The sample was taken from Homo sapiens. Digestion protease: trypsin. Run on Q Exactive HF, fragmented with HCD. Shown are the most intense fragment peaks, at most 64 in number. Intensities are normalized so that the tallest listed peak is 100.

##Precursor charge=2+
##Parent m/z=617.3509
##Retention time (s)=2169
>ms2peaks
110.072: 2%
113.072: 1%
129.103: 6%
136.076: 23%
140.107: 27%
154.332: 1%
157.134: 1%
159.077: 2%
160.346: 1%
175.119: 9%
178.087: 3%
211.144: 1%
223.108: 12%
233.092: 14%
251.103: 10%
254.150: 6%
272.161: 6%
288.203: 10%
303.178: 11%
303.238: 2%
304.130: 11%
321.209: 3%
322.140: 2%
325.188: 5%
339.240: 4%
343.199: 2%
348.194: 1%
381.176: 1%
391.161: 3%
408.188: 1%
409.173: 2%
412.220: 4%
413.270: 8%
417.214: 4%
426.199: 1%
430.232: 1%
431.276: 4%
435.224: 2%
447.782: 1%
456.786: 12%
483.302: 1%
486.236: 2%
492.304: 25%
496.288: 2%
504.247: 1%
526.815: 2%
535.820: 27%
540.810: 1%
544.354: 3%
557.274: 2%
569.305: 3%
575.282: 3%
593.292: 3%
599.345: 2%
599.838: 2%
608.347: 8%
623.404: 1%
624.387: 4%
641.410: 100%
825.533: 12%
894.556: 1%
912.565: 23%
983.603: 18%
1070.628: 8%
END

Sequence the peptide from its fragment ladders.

Charge 2+ and m/z 617.3509 put the neutral mass of the precursor at 1232.687 Da.

With water plus a proton (19.018) as the starting point, the y ladder from the C-terminus reads:
y1 175.119: +156.101 = R
y ion 303.178: +128.059 = a gap, perhaps Q, or A + G
y ion 431.276: +128.098 = K
y ion 544.354: +113.078 = L/I
y ion 641.410: +97.056 = P
y ion 825.533: +184.123 = a gap, perhaps A + L/I
y ion 912.565: +87.032 = S
y ion 983.603: +71.038 = A
y ion 1070.628: +87.025 = S
The gap from the last y ion to the whole peptide (MH+) is 163.07, which corresponds to Y

b series, N-terminal residue first, counted from a proton (1.007):
b2 251.103: +250.096 = a gap, perhaps C + F, or S + Y
b3 322.140: +71.037 = A
b4 409.173: +87.033 = S
b ion 593.292: +184.119 = a gap, perhaps A + L/I

Sequence with mass gaps: YSAS<184.119>PLK<128.059>R. Each L may be isoleucine.

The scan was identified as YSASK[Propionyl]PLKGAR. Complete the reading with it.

K[Propionyl] accounts for the 184.119 gap (calc. 184.121).
GA accounts for the 128.059 gap (calc. 128.059).
Total: 1232.688 Da calculated, 1232.687 Da from the precursor.

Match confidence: 90%
Fragment annotation:
136.076  Imm-Y
159.077  int. SA
175.119  y1
211.144  int. PL
223.108  a2
233.092  b2-H2O
251.103  b2
254.150  int. SK[Propionyl]-H2O
272.161  int. SK[Propionyl]
303.178  y3
304.130  b3-H2O
321.209  y6++
322.140  b3
325.188  int. ASK[Propionyl]-H2O
339.240  int. PLK
343.199  int. ASK[Propionyl]
381.176  a4
391.161  b4-H2O
409.173  b4
413.270  y7++
430.232  int. SASK[Propionyl]
431.276  y4
447.782  y8-H2O++
456.786  y8++
483.302  y9-H2O++
492.304  y9++
526.815  y10-H2O++
535.820  y10++
544.354  y5
575.282  b5-H2O
593.292  b5
608.347  precursor-H2O++
624.387  y6-NH3
641.410  y6
825.533  y7
894.556  y8-H2O
912.565  y8
983.603  y9
1070.628  y10